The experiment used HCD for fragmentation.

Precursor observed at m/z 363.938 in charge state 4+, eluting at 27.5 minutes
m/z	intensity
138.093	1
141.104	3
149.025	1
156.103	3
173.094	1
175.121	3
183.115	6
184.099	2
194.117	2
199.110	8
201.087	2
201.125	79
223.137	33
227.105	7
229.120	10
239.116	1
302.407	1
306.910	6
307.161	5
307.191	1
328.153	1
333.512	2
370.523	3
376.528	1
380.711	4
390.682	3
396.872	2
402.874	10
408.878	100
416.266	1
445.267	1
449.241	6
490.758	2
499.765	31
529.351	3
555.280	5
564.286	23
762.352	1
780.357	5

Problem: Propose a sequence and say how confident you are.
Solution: DLPETHSLDNRR
Conf.: 0.99
Alternatives: n/a

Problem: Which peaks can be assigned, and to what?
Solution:
175.121,y1
199.110,internal PE-CO
201.125,a2
223.137,y3++
227.105,internal PE
229.120,b2
239.116,internal TH
306.910,y10++++
307.161,y10++++ 13C
328.153,internal PET
333.512,y8+++
376.528,y9+++
380.711,y6++
390.682,b7++
408.878,y10+++
445.267,y3
449.241,y7++
490.758,y8-H2O++
499.765,y8++
555.280,y9-H2O++
564.286,y9++
762.352,b7-H2O
780.357,b7